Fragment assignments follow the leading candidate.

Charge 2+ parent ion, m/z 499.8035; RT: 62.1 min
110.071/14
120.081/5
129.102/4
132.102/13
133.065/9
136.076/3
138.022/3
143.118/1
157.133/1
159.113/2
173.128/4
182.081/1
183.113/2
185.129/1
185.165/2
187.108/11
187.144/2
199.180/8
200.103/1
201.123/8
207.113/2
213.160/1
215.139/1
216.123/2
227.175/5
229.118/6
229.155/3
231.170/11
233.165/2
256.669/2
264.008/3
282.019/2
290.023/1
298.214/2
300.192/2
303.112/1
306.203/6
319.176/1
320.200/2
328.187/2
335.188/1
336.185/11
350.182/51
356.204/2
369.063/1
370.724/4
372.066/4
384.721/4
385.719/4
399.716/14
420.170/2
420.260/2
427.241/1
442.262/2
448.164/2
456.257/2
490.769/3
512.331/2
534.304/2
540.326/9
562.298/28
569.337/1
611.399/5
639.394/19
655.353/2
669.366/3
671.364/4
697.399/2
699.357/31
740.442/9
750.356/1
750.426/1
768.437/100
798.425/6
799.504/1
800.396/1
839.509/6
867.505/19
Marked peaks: 132.102 is y1 +L; 231.170 is y2 +V; 799.504 is y7; 200.103 is b2 +AQ; 356.204 is b3 +R; 427.241 is b4 +A; 540.326 is b5 +L; 639.394 is b6 +V; 320.200 is b6^2; 768.437 is b7 +E; 384.721 is b7^2; 867.505 is b8 +V; 213.160 is y2-H2O; 750.426 is b7-H2O; 512.331 is a5; 611.399 is a6; 740.442 is a7; 839.509 is a8; 328.187 is internal VEV
Sequence: AQRALVEVL (confidence 99%)
Matched intensity: 41%
Cleavages seen: 7 of 8
Protein: Reticulophagy regulator 3 (RETREG3, Q86VR2)
Measured neutral mass: 997.592 Da

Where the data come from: Organism(s): Homo sapiens. The sample: extract: HLA-I bound peptides (immunoprecipitation). Keep in mind that nobody digested this sample with a protease before measuring it. Spectra were acquired by HCD fragmentation; the instrument was Orbitrap Fusion Lumos.